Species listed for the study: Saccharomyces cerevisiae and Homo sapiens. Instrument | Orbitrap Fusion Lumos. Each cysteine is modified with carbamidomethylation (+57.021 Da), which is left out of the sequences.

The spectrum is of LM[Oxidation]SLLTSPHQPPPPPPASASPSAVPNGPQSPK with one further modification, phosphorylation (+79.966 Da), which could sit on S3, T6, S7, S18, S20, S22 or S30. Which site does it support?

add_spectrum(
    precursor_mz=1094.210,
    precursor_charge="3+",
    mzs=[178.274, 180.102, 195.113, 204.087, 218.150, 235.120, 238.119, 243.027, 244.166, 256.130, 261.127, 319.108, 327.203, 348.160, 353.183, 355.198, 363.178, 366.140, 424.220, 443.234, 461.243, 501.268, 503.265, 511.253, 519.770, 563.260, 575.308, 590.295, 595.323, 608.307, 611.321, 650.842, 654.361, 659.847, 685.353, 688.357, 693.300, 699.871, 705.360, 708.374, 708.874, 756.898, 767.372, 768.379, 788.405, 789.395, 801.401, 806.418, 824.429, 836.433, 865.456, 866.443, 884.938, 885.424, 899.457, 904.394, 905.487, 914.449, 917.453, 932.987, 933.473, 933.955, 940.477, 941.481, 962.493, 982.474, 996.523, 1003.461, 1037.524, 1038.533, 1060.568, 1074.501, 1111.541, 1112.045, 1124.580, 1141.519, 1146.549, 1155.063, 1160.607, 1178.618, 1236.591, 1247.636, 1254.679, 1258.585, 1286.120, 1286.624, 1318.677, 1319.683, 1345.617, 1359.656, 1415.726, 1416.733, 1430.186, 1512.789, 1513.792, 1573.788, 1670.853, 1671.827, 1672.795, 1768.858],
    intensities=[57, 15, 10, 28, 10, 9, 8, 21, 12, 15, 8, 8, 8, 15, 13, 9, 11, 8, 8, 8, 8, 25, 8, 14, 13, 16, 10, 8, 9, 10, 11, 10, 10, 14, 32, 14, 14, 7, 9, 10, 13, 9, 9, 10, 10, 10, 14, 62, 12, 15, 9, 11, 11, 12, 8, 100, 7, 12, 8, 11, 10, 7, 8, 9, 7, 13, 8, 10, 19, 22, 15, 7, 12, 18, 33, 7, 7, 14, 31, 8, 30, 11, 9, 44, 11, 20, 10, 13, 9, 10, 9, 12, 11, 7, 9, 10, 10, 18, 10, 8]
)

The answer is S30, corresponding to LM[Oxidation]SLLTSPHQPPPPPPASASPSAVPNGPQS[Phospho]PK. What is seen for y6+ at 693.300, y8+ at 904.394 and y9+ at 1003.461 fits S30 and does not fit S22. Localization to S30 is in line with y6+ at 693.300, y8+ at 904.394 and y12+ at 1258.585; localization to S20 is not. Looking at y6+ at 693.300, y8+ at 904.394 and y12+ at 1258.585, the match is with S30, not with S18.

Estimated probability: 99%
Fragment assignments: 195.113: PP internal, 235.120: PH internal, 238.119: PAS-H2O internal, 244.166: y2+, 256.130: PAS internal, 261.127: b2+, 348.160: b3+, 353.183: PPAS internal, 355.198: PSAV internal, 363.178: PHQ internal, 424.220: PPASA internal, 443.234: b4-H2O+, 461.243: b4+, 511.253: PPASAS internal, 595.323: y6-H3PO4+, 611.321: b11++, 650.842: b12-H2O++, 659.847: b12++, 693.300: y6+, 708.374: b13++, 708.874: b13++ M+1, 756.898: b14++, 806.418: y8-H3PO4+, 904.394: y8+, 905.487: y9-H3PO4+, 932.987: b18++, 933.473: b18++ M+1, 996.523: b9+, 1003.461: y9+, 1060.568: b10-CH4SO+, 1074.501: y10+, 1124.580: b10+, 1160.607: y12-H3PO4+, 1247.636: y13-H3PO4+, 1254.679: b12-CH4SO+, 1258.585: y12+, 1318.677: b12+, 1319.683: b12+ M+1, 1345.617: y13+, 1415.726: b13+, 1416.733: b13+ M+1, 1512.789: b14+, 1513.792: b14+ M+1, 1573.788: y17-H3PO4+, 1670.853: y18-H3PO4+